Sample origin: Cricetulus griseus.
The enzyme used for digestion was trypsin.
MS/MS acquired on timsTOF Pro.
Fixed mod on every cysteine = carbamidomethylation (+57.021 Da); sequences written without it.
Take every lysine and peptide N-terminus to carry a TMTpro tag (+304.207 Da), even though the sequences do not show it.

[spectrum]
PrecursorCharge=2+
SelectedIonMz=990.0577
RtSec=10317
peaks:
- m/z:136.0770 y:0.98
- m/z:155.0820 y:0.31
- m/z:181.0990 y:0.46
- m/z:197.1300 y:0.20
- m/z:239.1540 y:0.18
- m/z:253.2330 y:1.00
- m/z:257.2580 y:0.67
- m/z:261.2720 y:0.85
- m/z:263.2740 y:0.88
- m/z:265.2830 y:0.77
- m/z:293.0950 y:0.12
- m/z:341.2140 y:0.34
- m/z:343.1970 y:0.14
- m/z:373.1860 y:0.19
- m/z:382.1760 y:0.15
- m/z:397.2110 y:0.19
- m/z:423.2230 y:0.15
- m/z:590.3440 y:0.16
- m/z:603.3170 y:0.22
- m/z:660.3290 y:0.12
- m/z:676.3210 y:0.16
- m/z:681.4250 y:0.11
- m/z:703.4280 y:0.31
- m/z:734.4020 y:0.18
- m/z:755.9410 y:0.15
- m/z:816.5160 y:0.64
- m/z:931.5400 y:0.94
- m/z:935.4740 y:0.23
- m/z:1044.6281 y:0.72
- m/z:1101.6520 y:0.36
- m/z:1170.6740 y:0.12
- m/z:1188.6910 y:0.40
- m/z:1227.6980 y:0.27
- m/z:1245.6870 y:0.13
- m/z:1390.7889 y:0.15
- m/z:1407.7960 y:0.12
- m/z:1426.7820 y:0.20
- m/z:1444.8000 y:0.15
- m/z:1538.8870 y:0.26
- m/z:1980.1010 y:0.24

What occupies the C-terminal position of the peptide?
Leucine or isoleucine (L/I)

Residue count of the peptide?
Residue count: 16.

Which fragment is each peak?
imm(Y) = 136.0770 | b6 = 931.5400 | b7 = 1044.6281 | b5 = 816.5160 | b9 = 1188.6910 | b8 = 1101.6520 | int GP = 155.0820 | b4 = 703.4280 | b10-H2O = 1227.6980 | b13-H2O = 1538.8870 | y9 = 935.4740 | int PTIYQ = 603.3170 | y6 = 734.4020 | b3 = 590.3440 | y3 = 423.2230 | b10 = 1245.6870 | b9-H2O = 1170.6740

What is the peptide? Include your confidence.
GDLLIDIGSGPTIYQL - 0.99